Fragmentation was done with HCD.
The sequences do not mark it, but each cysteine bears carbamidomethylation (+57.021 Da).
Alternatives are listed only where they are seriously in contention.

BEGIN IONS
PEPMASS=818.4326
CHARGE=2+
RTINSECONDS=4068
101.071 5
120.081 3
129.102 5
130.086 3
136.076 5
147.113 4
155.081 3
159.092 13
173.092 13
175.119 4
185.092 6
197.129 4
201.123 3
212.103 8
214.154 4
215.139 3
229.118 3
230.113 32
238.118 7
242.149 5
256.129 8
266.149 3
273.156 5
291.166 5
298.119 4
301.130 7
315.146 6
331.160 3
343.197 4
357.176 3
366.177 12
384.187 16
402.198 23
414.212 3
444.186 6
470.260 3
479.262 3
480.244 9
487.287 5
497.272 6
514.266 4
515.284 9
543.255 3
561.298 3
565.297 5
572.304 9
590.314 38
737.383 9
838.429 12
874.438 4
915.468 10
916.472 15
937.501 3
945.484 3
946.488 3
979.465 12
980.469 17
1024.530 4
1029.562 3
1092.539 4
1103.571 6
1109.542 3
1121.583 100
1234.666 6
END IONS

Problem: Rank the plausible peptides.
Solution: ATTQIPSVTFPSASTK - 99%

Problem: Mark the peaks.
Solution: 1121.583 = y11, 590.314 = y6, 230.113 = int TQ, 402.198 = b4, 384.187 = b4-H2O, 173.092 = b2, 838.429 = y8, 737.383 = y7, 515.284 = b5, 572.304 = y6-H2O, 256.129 = b3-H2O, 212.103 = int TQ-H2O, 497.272 = b5-H2O, 1103.571 = y11-H2O, 1234.666 = y12, 185.092 = int PS, 101.071 = Imm-Q, 487.287 = a5, 129.102 = y1-H2O, 242.149 = int QI, 343.197 = int TQI, 1024.530 = y10, 147.113 = y1, 214.154 = int QI-CO, 120.081 = Imm-F, 331.160 = int TTQ, 155.081 = b2-H2O, 130.086 = y1-NH3, 561.298 = y11^2, 937.501 = y9, 201.123 = int VT

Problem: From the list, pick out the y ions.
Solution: y1, y6, y7, y8, y9, y10, y11 and y12.

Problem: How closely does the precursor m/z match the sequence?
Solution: The theoretical value, m/z 818.4331, yields a relative error of -0.6 ppm.

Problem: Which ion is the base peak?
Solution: m/z 1121.583 is identified as y11, representing the last 11 residues (PSVTFPSASTK), charge 1+.